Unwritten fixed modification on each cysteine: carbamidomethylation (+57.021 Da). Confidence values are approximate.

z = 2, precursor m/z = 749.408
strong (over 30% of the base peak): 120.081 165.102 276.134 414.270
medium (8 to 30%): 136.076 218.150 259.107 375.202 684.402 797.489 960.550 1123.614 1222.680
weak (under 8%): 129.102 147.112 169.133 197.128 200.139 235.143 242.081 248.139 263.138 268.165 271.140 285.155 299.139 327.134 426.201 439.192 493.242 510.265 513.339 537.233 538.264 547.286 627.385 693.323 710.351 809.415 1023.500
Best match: FQVYYLGNVPVAK (0.99)
Formula: C73H108N16O18; Matched intensity: 87%; Source protein: Amyloid beta precursor protein binding family B member 1 (APBB1, O00213); Stretches of unproven order: F1-Q2, P10-V11
Fragment annotation: F immonium at 120.08, y1-H2O at 129.10, Y immonium at 136.08, y1 at 147.11, int VP-CO at 169.13, int VP at 197.13, y2-H2O at 200.14, y2 at 218.15, int VY-CO at 235.14, a2 at 248.14, b2-NH3 at 259.11, int VY at 263.14, int PVA at 268.17, int GNV at 271.14, b2 at 276.13, int LGN at 285.16, int YY-CO at 299.14, int YY at 327.13, b3 at 375.20, y4 at 414.27, int VYY at 426.20, y5 at 513.34, b4 at 538.26, y6 at 627.39, y7 at 684.40, y8 at 797.49, y9 at 960.55, y10 at 1123.61, y11 at 1222.68

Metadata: Species of origin: Homo sapiens. Peptides were produced with trypsin as the protease. The method of fragmentation was HCD.